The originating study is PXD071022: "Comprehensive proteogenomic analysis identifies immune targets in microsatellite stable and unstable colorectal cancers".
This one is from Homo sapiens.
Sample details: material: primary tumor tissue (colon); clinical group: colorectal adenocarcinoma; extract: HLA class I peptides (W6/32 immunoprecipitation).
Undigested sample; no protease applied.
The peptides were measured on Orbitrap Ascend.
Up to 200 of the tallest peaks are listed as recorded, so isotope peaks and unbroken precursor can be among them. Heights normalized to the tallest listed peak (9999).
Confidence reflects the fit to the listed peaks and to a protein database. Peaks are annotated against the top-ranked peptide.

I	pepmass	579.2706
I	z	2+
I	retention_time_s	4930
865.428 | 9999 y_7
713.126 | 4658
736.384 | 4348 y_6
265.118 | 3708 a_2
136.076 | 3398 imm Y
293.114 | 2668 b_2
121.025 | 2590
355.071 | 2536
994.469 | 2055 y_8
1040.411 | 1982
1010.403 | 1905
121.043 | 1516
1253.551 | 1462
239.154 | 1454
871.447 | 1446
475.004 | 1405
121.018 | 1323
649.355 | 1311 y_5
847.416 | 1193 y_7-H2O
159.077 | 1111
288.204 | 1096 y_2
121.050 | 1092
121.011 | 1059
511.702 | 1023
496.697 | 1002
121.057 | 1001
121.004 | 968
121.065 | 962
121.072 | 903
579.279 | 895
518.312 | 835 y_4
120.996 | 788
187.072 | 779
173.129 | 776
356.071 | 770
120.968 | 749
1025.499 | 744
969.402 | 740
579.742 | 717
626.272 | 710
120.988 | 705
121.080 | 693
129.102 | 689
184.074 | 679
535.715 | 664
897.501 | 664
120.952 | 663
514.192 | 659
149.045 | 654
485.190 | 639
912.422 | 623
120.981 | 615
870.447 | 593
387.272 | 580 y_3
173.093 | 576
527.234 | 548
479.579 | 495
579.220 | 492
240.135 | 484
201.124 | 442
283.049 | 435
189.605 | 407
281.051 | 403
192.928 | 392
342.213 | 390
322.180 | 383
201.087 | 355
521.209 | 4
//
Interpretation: YEESMMVRL (confidence 99%)
PTMs: none
Molecular formula: C49H80N12O16S2
Calculated mass: 1156.5257 Da
Precursor error: +0.8 ppm
Observed mass: 1156.527 Da
Order not fixed by the main ion series: R8-L9